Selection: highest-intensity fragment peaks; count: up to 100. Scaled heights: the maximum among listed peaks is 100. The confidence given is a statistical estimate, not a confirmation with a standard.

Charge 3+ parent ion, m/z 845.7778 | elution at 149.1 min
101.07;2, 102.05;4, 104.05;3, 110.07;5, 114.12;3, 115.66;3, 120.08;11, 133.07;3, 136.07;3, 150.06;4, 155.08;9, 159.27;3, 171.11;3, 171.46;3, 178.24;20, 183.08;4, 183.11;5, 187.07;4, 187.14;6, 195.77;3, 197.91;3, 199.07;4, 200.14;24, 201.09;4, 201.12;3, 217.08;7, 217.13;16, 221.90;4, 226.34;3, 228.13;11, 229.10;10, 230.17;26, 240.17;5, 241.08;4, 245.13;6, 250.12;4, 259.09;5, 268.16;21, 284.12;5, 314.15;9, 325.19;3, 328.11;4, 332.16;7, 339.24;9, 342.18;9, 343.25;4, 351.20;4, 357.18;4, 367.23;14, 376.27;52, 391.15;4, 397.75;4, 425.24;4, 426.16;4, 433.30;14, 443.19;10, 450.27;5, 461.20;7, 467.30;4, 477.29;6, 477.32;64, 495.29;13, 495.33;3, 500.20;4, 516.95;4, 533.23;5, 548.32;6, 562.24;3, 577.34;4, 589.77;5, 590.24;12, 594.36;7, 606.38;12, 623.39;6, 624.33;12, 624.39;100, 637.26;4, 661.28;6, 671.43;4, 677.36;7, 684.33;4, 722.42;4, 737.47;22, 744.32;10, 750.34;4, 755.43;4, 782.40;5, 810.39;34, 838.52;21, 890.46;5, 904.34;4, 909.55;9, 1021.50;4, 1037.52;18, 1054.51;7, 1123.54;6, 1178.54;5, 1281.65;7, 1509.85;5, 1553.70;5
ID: NLPGLVQEGEPFSEEATLFTK(tmt) 99%
Formula: C112[13C]4H180N25[15N]O37; Theoretical neutral mass: 2534.3107 Da; Precursor error: +0.3 ppm; Intensity explained: 64%; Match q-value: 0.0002; Protein match: Staphylococcal nuclease domain-containing protein (SND1, A0ABI7WSD9); Taxon: Felis catus; Measured neutral mass: 2534.312 Da; Order not fixed by the main ion series: N1-L2, G4-L5, E8-E10, P11-F12, S13-E15
Fragment matches: 376.27 y1, 477.32 y2, 624.39 y3, 737.47 y4, 838.52 y5, 909.55 y6, 228.13 b2, 325.19 b3, 495.29 b5, 594.36 b6, 722.42 b7, 1037.52 b10, 1281.65 b12, 606.38 y3-H2O, 577.34 b6-NH3, 890.46 b9-H2O, 200.14 a2, 467.30 a5, 155.08 int. PG, 171.11 int. GL, 183.08 int. EA-H2O, 187.07 int. EG, 199.07 int. SE-H2O, 201.09 int. EA, 217.08 int. SE, 217.13 int. PF-CO, 241.08 int. EE-H2O, 245.13 int. PF, 259.09 int. EE, 268.16 int. LPG, 284.12 int. GEP, 314.15 int. PFS-H2O, 332.16 int. PFS, 357.18 int. VQE, 367.23 int. PGLV, 461.20 int. EPFS, 590.24 int. PFSEE, 624.33 int. PGLVQE, 661.28 int. PFSEEA, 101.07 imm(Q), 102.05 imm(E), 120.08 imm(F), 230.17 intact tag

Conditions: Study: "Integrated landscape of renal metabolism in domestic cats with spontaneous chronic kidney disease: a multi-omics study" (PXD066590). Sample species: Felis catus. Conditions of this sample: material: kidney cortex. For digestion, trypsin was used. The instrument used was Orbitrap Fusion Lumos.